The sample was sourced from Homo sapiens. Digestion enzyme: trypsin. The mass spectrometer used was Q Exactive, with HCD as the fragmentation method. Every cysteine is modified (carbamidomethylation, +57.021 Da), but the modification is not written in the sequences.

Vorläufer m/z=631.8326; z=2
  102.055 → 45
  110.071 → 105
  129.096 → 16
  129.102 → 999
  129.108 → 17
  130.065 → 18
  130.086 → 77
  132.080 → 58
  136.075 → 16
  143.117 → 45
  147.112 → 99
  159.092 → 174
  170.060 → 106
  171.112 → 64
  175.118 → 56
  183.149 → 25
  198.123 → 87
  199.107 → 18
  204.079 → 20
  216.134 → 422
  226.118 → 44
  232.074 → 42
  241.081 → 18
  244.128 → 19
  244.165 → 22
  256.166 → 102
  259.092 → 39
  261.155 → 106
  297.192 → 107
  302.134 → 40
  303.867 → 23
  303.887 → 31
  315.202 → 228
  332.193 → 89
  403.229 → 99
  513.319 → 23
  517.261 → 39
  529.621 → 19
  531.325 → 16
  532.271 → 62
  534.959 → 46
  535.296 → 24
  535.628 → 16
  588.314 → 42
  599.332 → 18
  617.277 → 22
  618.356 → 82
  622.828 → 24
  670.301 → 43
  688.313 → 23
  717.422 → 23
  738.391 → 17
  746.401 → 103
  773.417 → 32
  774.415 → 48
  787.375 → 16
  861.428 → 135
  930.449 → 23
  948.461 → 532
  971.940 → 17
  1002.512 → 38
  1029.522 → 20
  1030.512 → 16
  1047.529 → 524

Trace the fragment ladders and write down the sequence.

Converting the precursor at m/z 631.8326 (2+) to neutral mass gives 1261.651 Da.

y ions in order from the C-terminus, measured from water plus a proton (19.018):
y1 147.112: +128.094 = K
y2 261.155: +114.043 = N
y3 332.193: +71.038 = A
y4 403.229: +71.036 = A
y5 532.271: +129.042 = tentatively E
y7 746.401: +214.130 = a gap that could be L/I + T
y8 861.428: +115.027 = D
y9 948.461: +87.033 = S
y10 1047.529: +99.068 = V
Step from the final y ion to the whole peptide (MH+): 215.13 = a gap that could be K + S

Reading from the N-terminal end, the b series starts at a proton (1.007):
b2 216.134: +215.127 = a gap that could be K + S
b3 315.202: +99.068 = V
b5 517.261: +202.059 = a gap that could be A + M, or D + S
b 1002.512: +485.251 = an unresolved gap
Gap between the last b ion and the whole peptide (MH+, less water): 242.14 = a gap that could be E + L/I, or K + N

Result: <215.127>VSD<214.130><129.042>AANK, incomplete where a mass is shown.

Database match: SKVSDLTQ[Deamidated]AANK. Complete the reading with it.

- SK: calculated 215.127, observed 215.127
- LT: calculated 214.132, observed 214.130
- Q[Deamidated]: calculated 129.043, observed 129.042
Calculated mass 1261.651 Da; observed 1261.651 Da.

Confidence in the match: very strong
Assignments:
y(1) 147.112
y(2) 261.155
y(3) 332.193
y(4) 403.229
y(5) 532.271
y(7) 746.401
y(8) 861.428
y(9) 948.461
y(10) 1047.529
y(11)++ 588.314
b(2) 216.134
b(3) 315.202
b(5) 517.261
b(10) 1002.512
y(1)-H2O 129.102
y(1)-NH3 130.086
y(2)-NH3 244.128
y(9)-H2O 930.449
y(10)-H2O 1029.522
y(10)-NH3 1030.512
b(2)-H2O 198.123
b(2)-NH3 199.107
b(3)-H2O 297.192
prec-H2O++ 622.828
int. VSD 302.134